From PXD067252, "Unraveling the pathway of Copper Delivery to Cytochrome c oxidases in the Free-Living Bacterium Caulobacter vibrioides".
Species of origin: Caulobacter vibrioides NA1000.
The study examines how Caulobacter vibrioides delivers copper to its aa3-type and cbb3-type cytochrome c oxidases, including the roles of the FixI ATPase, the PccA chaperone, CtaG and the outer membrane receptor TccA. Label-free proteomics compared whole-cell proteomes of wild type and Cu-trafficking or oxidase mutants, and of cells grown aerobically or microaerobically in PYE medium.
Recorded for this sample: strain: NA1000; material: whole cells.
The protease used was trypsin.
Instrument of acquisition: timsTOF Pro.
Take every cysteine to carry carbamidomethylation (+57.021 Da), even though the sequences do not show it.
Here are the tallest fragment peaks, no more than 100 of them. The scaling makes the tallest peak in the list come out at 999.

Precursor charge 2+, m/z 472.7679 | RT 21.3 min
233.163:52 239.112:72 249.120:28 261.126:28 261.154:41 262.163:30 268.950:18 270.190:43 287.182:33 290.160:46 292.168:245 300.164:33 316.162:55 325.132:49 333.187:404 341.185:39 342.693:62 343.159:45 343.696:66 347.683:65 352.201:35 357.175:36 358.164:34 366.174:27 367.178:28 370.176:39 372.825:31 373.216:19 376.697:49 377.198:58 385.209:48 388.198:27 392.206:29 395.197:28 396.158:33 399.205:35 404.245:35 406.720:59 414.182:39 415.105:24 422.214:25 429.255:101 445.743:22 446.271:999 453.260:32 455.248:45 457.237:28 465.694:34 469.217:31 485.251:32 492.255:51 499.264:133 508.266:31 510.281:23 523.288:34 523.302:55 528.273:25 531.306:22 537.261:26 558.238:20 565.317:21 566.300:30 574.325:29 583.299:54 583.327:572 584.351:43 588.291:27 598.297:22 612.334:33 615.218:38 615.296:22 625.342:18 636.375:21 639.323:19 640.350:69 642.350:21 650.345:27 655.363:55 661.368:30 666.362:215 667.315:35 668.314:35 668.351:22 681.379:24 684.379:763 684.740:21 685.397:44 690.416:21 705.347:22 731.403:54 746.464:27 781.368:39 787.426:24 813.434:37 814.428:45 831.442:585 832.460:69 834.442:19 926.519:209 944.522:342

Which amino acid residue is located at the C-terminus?
That is arginine (R).

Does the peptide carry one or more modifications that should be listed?
Modifications to report: none.

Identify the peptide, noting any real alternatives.
IFTHISAR (prob. 0.99)

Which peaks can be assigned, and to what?
m/z 233.163: a2
m/z 239.112: internal-TH
m/z 292.168: y5^2
m/z 316.162: y3-NH3
m/z 333.187: y3
m/z 341.185: b6-H2O^2
m/z 342.693: y6^2
m/z 446.271: y4
m/z 499.264: b4
m/z 565.317: y5-H2O
m/z 566.300: y5-NH3
m/z 583.327: y5
m/z 666.362: y6-H2O
m/z 681.379: b6-H2O
m/z 684.379: y6
m/z 813.434: y7-H2O
m/z 814.428: y7-NH3
m/z 831.442: y7
m/z 944.522: prec